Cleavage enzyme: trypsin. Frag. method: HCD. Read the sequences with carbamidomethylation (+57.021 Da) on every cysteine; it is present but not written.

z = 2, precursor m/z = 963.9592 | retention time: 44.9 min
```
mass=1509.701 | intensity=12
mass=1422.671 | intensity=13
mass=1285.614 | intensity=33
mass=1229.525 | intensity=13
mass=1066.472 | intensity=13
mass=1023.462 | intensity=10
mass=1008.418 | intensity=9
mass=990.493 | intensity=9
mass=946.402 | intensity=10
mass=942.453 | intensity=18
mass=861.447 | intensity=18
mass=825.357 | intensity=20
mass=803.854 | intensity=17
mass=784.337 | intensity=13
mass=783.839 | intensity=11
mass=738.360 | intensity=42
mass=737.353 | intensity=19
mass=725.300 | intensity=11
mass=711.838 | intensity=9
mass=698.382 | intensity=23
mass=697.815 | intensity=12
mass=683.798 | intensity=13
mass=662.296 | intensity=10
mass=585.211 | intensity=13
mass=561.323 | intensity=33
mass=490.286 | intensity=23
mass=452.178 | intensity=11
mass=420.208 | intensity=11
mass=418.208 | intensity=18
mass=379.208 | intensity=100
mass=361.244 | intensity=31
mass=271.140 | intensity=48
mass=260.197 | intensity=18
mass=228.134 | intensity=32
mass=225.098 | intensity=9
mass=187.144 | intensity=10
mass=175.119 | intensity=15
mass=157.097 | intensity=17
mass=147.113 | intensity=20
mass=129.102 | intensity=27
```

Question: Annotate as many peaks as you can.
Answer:
147.113: y1
260.197: y2
361.244: y3
490.286: y4
561.323: y5
698.382: y6
861.447: y7
990.493: y8
1285.614: y11
1422.671: y12
711.838: y12^2
1509.701: y13
157.097: b1
271.140: b2
418.208: b3
1066.472: b9
1229.525: b10
683.798: b11^2
783.839: b13^2
825.357: b14-H2O^2
129.102: a1
225.098: SH internal
784.337: b13^2 13C

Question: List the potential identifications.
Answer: [Carbamyl]-LNFSHGTHEYHAETIK
Posterior probability: 0.99
Also possible: none

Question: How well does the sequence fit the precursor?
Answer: Taking 963.9583 as the calculated m/z, the error equals +0.9 ppm.

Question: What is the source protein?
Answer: Pyruvate kinase PKM (PKM, P14618), residues 74 to 89.

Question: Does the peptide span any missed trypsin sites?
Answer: Missed sites: 0.